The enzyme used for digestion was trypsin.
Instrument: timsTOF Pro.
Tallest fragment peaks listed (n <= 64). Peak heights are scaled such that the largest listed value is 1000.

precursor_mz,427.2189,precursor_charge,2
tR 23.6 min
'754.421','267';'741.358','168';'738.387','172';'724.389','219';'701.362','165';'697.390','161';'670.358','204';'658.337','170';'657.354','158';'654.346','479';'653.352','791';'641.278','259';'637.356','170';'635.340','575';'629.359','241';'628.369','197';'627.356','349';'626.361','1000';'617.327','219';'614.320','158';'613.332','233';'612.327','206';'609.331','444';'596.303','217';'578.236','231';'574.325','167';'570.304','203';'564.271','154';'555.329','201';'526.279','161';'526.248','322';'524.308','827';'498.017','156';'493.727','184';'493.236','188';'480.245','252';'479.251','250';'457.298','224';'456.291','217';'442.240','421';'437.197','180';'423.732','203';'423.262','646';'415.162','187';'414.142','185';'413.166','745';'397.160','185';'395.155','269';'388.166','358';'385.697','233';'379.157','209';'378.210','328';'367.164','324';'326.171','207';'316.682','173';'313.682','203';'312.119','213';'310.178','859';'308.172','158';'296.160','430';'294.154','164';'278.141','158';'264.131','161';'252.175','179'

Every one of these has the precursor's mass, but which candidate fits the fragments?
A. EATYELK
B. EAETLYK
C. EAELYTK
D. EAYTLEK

Final answer: B, EAETLYK.

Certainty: very strong
Identified fragments: 310.178 y2, 423.262 y3, 524.308 y4, 653.352 y5, 724.389 y6, 635.340 y5-H2O, 312.119 b3-H2O, 413.166 b4-H2O, 526.248 b5-H2O